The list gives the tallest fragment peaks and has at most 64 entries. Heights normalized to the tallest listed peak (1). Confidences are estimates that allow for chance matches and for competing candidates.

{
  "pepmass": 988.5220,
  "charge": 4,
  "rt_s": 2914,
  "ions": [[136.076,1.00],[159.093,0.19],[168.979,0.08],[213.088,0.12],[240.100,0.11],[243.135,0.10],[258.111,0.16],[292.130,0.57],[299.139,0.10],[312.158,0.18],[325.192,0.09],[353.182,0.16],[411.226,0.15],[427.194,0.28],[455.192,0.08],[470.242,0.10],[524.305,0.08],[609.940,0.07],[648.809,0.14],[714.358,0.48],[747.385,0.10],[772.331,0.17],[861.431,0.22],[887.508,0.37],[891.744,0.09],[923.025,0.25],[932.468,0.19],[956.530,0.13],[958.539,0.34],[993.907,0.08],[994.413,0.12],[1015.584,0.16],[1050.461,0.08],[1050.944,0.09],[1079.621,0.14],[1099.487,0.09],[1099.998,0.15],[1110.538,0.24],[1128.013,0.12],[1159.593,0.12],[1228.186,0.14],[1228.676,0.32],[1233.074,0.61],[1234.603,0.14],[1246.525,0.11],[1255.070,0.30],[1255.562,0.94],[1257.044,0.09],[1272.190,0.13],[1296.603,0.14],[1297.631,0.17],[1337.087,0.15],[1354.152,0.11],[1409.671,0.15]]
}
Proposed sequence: DYDAGHIPGAIWISPAEEIAAPANLAALKEALEAHVAR
Certainty: about even
Observed mass: 3950.059 Da
Fragment annotation: y17(2+) = 887.508; y18(2+) +A = 923.025; y19(2+) +A = 958.539; y21(2+) +EI = 1079.621; y24(2+) +PAE = 1228.186; b7 = 772.331; b11 = 1110.538; b12 +W = 1296.603; b12(2+) = 648.809; b13 +I = 1409.671; Y immonium = 136.076; W immonium = 159.093

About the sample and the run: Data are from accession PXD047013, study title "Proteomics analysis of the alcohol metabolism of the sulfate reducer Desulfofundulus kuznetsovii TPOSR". Species sampled: Desulfofundulus sp. TPOSR. Experimental condition: strain: TPOSR (DSM 110707); genome: GCF_011393055.1; material: cells; treatment: lactate (20 mM) as electron donor; time: mid-exponential phase. Proteins were cut into peptides with trypsin. Spectra were acquired by HCD fragmentation; the instrument was Orbitrap Exploris 480.